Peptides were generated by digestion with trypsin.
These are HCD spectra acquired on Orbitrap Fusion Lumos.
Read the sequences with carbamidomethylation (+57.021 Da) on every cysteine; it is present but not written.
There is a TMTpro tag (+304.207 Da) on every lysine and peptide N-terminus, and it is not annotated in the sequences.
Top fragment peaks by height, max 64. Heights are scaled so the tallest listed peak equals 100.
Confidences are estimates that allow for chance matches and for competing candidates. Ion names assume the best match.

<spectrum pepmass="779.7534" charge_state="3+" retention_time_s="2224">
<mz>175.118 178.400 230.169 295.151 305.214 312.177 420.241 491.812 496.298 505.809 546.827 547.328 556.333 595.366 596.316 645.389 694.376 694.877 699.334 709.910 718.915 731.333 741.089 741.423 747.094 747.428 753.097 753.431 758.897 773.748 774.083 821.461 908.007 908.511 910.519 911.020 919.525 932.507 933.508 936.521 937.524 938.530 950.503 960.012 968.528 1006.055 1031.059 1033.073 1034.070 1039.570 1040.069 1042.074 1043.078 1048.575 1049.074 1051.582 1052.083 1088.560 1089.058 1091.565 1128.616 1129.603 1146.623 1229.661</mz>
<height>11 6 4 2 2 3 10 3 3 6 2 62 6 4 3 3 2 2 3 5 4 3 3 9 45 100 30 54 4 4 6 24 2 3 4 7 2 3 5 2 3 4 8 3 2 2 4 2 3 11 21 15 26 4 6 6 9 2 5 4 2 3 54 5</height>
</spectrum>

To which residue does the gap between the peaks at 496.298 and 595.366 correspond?
Subtraction gives 99.068, which matches the residue mass of valine (V) (99.068).

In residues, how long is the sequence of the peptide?
15 residues in total.

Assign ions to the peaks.
m/z 747.428: precursor-H3PO4³⁺ M+1
m/z 547.328: b5-H3PO4²⁺
m/z 1146.623: y10
m/z 747.094: precursor-H3PO4³⁺
m/z 821.461: y7
m/z 175.118: y1
m/z 420.241: b1
m/z 950.503: y8
m/z 911.020: y14-H3PO4²⁺ M+1
m/z 505.809: b4²⁺
m/z 774.083: precursor-NH3³⁺
m/z 709.910: b8-H3PO4²⁺
m/z 1229.661: y11-H3PO4
m/z 758.897: b8²⁺
m/z 910.519: y14-H3PO4²⁺
m/z 595.366: y5
m/z 773.748: precursor-H2O³⁺
m/z 312.177: y2
m/z 496.298: y4
m/z 1129.603: y10-NH3
m/z 908.511: b12-H3PO4²⁺ M+1
m/z 596.316: b5²⁺
m/z 645.389: b7-H3PO4²⁺
m/z 295.151: y2-NH3
m/z 1128.616: y10-H2O
m/z 305.214: intact tag
m/z 908.007: b12-H3PO4²⁺
m/z 1033.073: b14-H3PO4²⁺
m/z 694.877: b7²⁺ M+1
m/z 694.376: b7²⁺

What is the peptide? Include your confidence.
DTGKT[Phospho]PVEPEVAIHR
Assignment confidence: confident, 99%

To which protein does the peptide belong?
Small ribosomal subunit protein uS10 (RPS20, P60866), residues 5 to 19.